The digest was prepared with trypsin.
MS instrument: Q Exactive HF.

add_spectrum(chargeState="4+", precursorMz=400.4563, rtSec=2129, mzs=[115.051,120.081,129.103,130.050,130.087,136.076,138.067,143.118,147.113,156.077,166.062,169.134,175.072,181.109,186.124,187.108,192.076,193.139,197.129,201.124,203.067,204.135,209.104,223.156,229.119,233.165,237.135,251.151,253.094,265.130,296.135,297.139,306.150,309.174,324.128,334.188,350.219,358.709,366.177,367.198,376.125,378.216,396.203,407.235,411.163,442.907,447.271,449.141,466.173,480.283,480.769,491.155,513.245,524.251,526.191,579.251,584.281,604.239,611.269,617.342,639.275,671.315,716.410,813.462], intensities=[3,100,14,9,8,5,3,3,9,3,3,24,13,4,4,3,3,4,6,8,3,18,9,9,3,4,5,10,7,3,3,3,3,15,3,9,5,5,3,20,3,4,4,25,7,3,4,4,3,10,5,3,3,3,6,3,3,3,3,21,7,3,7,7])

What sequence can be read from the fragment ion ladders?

The uncharged mass of the precursor at m/z 400.4563 (4+) is 1597.796 Da.

y ions, from the C-terminus, starting at water plus a proton (19.018):
y1 147.113: +128.095 = K
y2 204.135: +57.022 = G
y3 367.198: +163.063 = Y
y4 480.283: +113.085 = L/I
y5 617.342: +137.059 = H
y6 716.410: +99.068 = V
y7 813.462: +97.052 = P
From the end of the y ladder to the whole peptide (MH+): 785.34 = an open gap

The b ions, taken from the N-terminus, build up from a proton (1.007):
b2 203.067: +202.060 = a gap that fits A + M, or D + S (order open)
b4 411.163: +208.096 = a gap that fits A + H (order open)
b5 526.191: +115.028 = a gap consistent with D
b6 639.275: +113.084 = L/I

Given the precursor mass, the b ion at 639.275 and the y ion at 813.462 break bonds that are 147.07 apart: F

These singly charged ions give only part of the sequence: [202.060][208.096][115.028]LFPVHLYGK. Read L as L or I.

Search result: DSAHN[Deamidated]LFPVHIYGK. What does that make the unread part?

The gap of 202.060 is DS, calculated 202.059.
The gap of 208.096 is AH, calculated 208.096.
The gap of 115.028 is N[Deamidated], calculated 115.027.
Total: 1597.789 Da calculated, 1597.796 Da from the precursor.

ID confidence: 0.98
Peak assignments:
ion	m/z
immonium F	120.081
y_7²⁺	407.235
int. PV-CO	169.134
y_5	617.342
y_3	367.198
y_2	204.135
y_5²⁺	309.174
y_1-H2O	129.103
a_2	175.072
y_4	480.283
int. HI	251.151
int. HI-CO	223.156
int. PVH	334.188
y_1	147.113
int. AH	209.104
y_1-NH3	130.087
int. N[Deamidated]L-CO	201.124
y_6	716.410
y_7	813.462
b_4	411.163
b_6	639.275
int. HN[Deamidated]	253.094
b_5	526.191
int. PV	197.129
immonium Y	136.076
y_6²⁺	358.709
y_8²⁺	480.769
int. VHI	350.219
int. VH	237.135
y_2-H2O	186.124
int. PVHI	447.271
int. AH-CO	181.109
parent-NH3⁴⁺	396.203
int. HN[Deamidated]L	366.177
int. N[Deamidated]L	229.119
int. SAH	296.135
int. HN[Deamidated]LF	513.245
y_2-NH3	187.108
b_2	203.067